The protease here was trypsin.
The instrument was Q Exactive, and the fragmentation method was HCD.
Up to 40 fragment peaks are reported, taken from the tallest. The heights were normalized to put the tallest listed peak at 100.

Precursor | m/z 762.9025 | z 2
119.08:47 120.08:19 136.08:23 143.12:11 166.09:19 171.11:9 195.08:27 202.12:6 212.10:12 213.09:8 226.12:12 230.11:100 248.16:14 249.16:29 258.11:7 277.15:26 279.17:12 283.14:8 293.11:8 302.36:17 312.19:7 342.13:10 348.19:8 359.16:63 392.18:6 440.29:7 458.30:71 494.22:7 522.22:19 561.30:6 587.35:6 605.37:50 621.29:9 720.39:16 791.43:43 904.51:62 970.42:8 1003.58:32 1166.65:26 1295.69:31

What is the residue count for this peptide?
Residue count: 13.

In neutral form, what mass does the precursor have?
A neutral mass of 1523.790 Da follows from (m/z − 1.00728) × 2.

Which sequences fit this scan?
TQEYVIADFPLTK
Match probability: 99%

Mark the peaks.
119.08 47 unknown
120.08 19 Imm-F
136.08 23 Imm-Y
143.12 11 unknown
166.09 19 unknown
171.11 9 unknown
195.08 27 unknown
202.12 6 a2
212.10 12 b2-H2O
213.09 8 b2-NH3
226.12 12 unknown
230.11 100 b2
248.16 14 y2
249.16 29 unknown
258.11 7 internal QE
277.15 26 unknown
279.17 12 unknown
283.14 8 unknown
293.11 8 internal EY
302.36 17 unknown
312.19 7 internal PLT
342.13 10 b3-NH3
348.19 8 unknown
359.16 63 b3
392.18 6 internal EYV
440.29 7 y4-H2O
458.30 71 y4
494.22 7 a4
522.22 19 b4
561.30 6 unknown
587.35 6 y5-H2O
605.37 50 y5
621.29 9 b5
720.39 16 y6
791.43 43 y7
904.51 62 y8
970.42 8 unknown
1003.58 32 y9
1166.65 26 y10
1295.69 31 y11

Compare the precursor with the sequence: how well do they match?
The theoretical m/z is 762.9009, which gives an error of +2.2 ppm.

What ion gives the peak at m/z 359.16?
m/z 359.16, ion b3, the first 3 residues (TQE), charge 1+.